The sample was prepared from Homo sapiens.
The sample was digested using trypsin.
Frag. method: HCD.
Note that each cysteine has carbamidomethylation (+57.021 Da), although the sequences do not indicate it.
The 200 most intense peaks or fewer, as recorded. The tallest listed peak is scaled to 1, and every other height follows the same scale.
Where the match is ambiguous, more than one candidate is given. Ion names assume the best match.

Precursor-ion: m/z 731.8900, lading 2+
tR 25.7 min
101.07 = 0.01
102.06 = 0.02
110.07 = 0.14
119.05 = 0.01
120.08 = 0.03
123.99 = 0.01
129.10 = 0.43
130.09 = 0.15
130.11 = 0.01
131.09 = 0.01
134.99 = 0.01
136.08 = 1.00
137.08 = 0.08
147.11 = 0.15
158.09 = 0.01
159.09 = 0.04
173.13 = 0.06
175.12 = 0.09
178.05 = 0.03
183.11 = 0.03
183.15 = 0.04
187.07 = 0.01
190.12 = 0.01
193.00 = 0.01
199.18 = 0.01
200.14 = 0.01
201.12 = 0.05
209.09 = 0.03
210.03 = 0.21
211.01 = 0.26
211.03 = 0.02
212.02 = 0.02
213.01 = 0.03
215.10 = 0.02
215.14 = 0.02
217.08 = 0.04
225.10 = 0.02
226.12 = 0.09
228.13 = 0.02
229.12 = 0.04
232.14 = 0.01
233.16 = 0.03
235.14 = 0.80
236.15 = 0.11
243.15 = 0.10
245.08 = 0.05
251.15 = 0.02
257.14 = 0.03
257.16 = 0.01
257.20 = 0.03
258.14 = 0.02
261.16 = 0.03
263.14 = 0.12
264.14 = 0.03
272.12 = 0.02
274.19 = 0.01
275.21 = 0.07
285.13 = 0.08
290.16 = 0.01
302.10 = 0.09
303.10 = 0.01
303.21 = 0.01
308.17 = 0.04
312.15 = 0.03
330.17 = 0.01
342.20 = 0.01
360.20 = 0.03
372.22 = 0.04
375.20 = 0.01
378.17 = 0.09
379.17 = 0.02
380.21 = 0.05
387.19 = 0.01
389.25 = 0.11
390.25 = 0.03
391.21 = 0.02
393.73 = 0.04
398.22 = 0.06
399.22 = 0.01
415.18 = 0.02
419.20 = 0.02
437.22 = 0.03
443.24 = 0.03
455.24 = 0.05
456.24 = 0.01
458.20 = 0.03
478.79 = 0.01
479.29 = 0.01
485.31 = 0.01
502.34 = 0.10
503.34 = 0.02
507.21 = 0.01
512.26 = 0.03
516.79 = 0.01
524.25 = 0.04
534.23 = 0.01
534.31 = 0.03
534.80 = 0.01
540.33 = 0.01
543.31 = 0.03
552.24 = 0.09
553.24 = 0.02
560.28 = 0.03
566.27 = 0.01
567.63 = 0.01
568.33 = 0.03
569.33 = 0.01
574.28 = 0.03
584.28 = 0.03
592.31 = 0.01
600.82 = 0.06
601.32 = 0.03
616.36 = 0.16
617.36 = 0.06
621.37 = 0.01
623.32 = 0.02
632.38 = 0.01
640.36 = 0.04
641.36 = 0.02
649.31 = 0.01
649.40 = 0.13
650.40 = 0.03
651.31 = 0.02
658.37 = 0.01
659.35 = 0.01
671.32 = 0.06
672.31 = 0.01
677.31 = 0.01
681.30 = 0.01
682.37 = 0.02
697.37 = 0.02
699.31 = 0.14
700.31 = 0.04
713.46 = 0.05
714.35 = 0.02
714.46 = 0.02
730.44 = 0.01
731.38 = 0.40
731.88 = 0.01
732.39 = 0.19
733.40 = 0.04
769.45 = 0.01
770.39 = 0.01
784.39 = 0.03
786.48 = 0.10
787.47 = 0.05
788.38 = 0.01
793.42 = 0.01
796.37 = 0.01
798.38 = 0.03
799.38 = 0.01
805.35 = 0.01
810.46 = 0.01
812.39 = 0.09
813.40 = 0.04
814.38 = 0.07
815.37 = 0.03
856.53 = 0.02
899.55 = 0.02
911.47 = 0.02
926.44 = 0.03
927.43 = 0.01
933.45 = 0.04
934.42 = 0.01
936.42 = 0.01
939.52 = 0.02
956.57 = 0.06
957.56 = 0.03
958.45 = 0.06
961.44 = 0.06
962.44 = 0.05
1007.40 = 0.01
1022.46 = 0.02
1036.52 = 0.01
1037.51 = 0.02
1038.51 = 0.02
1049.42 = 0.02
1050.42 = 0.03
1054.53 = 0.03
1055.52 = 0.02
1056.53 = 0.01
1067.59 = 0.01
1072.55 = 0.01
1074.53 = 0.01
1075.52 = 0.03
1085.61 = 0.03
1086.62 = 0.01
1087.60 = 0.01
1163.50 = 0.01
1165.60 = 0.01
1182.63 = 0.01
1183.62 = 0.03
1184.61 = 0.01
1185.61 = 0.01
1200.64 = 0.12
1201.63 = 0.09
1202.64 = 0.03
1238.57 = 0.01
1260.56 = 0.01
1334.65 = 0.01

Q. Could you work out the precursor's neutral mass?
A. 1461.765 Da, from (m/z − 1.00728) × 2.

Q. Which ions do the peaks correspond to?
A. 147.11 y_1; 275.21 y_2; 389.25 y_3; 502.34 y_4; 649.40 y_5; 393.73 y_6++; 899.55 y_7; 956.57 y_8; 478.79 y_8++; 1085.61 y_9; 543.31 y_9++; 1200.64 y_10; 600.82 y_10++; 263.14 b_2; 378.17 b_3; 507.21 b_4; 677.31 b_6; 814.38 b_7; 961.44 b_8; 1074.53 b_9; 129.10 y_1-H2O; 130.09 y_1-NH3; 257.20 y_2-H2O; 372.22 y_3-NH3; 485.31 y_4-NH3; 1067.59 y_9-H2O; 534.31 y_9-H2O++; 1182.63 y_10-H2O; 1183.62 y_10-NH3; 592.31 y_10-NH3++; 796.37 b_7-H2O; 235.14 a_2; 933.45 a_8; 187.07 int. EG; 200.14 int. IN-CO; 215.10 int. VD; 217.08 int. DE-CO; 228.13 int. IN; 233.16 int. FI-CO; 243.15 int. NK; 245.08 int. DE; 251.15 int. LH; 257.14 int. HF-CO; 261.16 int. FI; 285.13 int. HF; 302.10 int. DEG; 308.17 int. GLH; 375.20 int. FIN; 398.22 int. LHF; 415.18 int. DEGL; 437.22 int. EGLH; 455.24 int. GLHF; 512.26 int. HFIN; 102.06 immonium E; 110.07 immonium H; 120.08 immonium F; 136.08 immonium Y; 130.11 y_1-H2O isotope; 131.09 y_1-NH3 isotope; 137.08 immonium Y isotope; 236.15 a_2 isotope; 264.14 b_2 isotope; 303.10 int. DEG isotope; 379.17 b_3 isotope; 390.25 y_3 isotope; 399.22 int. LHF isotope; 456.24 int. GLHF isotope; 479.29 y_8++ isotope; 503.34 y_4 isotope; 534.80 y_9-H2O++ isotope; 601.32 y_10++ isotope; 650.40 y_5 isotope; 957.56 y_8 isotope; 962.44 b_8 isotope; 1086.62 y_9 isotope; 1184.61 y_10-NH3 isotope; 1185.61 y_10-NH3 2nd isotope; 1201.63 y_10 isotope; 1202.64 y_10 2nd isotope

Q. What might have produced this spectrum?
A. YVDEGLHFINKK
Reliability: 99%

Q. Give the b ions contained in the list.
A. b2, b3, b4, b6, b7, b8 and b9.

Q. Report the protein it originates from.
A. Dynein axonemal heavy chain 6 (DNAH6, Q9C0G6), residues 1935 to 1946.